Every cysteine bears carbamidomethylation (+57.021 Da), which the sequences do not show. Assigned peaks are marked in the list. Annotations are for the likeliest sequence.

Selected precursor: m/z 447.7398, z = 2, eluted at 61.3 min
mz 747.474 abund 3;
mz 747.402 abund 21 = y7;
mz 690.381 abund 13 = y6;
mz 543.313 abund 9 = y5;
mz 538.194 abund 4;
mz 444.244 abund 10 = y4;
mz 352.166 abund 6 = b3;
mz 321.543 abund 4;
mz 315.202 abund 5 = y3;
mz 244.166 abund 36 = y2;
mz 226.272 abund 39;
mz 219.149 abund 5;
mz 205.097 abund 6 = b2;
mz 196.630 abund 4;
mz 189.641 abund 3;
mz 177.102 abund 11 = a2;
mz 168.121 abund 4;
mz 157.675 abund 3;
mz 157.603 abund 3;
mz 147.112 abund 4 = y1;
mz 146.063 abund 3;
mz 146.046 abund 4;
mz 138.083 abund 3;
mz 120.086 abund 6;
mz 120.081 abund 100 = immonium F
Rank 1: FGFVEAPK
Posterior probability: 99%
Alternatives: none in contention
Modifications: none
Intensity explained: 71%
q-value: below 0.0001
Protein match: MPN domain-containing protein (CHLRE_01g016050v5, A0A2K3E5Q8)
Position in protein: 110-117
Precursor neutral mass: 893.465 Da

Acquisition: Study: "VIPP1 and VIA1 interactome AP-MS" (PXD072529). The study's record names Synechocystis sp. PCC 6803 and Chlamydomonas reinhardtii. The study identifies interaction partners of the chloroplast protein VIA1 and the thylakoid remodelling factor VIPP1, using FLAG and anti-VIPP1 co-immunoprecipitation with mass spectrometry in Chlamydomonas reinhardtii under standard and high light, in wild type and via1 backgrounds, with bead-only or untagged controls. A FLAG IP of a tagged VIA1 ortholog in Synechocystis sp. PCC 6803 tests conservation. Conditions of this sample: extract: co-immunoprecipitation eluate, in-gel trypsin digest. The digesting enzyme was trypsin. Tandem mass spectra were obtained by HCD.